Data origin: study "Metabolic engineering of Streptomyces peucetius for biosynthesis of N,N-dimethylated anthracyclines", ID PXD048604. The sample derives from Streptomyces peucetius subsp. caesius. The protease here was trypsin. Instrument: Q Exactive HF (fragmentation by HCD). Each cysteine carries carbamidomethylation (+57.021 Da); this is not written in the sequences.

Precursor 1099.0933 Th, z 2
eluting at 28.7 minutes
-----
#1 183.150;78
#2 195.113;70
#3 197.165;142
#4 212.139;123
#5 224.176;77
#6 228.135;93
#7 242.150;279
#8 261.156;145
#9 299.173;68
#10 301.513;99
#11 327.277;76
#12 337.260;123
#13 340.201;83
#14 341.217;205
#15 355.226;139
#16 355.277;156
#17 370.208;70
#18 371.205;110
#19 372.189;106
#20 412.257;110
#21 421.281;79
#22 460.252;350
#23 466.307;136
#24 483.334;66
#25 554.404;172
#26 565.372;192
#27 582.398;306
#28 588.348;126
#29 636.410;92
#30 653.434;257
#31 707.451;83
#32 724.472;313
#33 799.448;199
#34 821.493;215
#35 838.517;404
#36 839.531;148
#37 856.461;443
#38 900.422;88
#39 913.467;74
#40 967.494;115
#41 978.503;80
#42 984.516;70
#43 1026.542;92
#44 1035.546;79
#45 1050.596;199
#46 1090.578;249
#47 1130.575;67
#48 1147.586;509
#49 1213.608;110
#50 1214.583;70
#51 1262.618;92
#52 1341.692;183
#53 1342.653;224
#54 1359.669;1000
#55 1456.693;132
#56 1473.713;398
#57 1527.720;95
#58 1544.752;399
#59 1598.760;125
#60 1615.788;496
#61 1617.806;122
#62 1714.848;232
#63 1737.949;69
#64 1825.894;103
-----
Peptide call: KLIQVAANPDYQGPNKAQNK
P(correct): 99%
Mods: none
Elemental formula: C96H157N29O30
Calculated mass: 2196.1651 Da
Share of listed intensity explained: 84%
Bonds covered: 14 of 19
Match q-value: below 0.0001
Precursor neutral mass: 2196.172 Da
Residues whose order the peaks leave open: K1-L2, I3-Q4, P14-N15, A17-Q18, N19-K20
Fragment ions:
y12+ 1359.669
y10+ 1147.586
y15+ 1615.788
y8+ 856.461
b8+ 838.517
y14+ 1544.752
y13+ 1473.713
y4+ 460.252
b7+ 724.472
b5+ 582.398
internal-IQ 242.150
b6+ 653.434
prec-NH3++ 1090.578
y16+ 1714.848
y12-NH3+ 1342.653
b8-NH3+ 821.493
internal-IQV 341.217
y7+ 799.448
b10+ 1050.596
b5-NH3+ 565.372
a5+ 554.404
y2+ 261.156
b4-NH3+ 466.307
y13-NH3+ 1456.693
y5+ 588.348
y15-NH3+ 1598.760
b3-H2O+ 337.260
y9-NH3+ 967.494
internal-IQVA 412.257
y3-H2O+ 371.205
y3-NH3+ 372.189
y17-NH3+ 1825.894
y14-NH3+ 1527.720
internal-QV 228.135
y19-NH3++ 1026.542
b6-NH3+ 636.410
y11+ 1262.618
internal-PNK 340.201
b7-NH3+ 707.451
y18++ 978.503
b2-H2O+ 224.176
a3+ 327.277
y9+ 984.516
internal-QVAA 370.208
b16+ 1737.949
internal-QVA 299.173
b4+ 483.334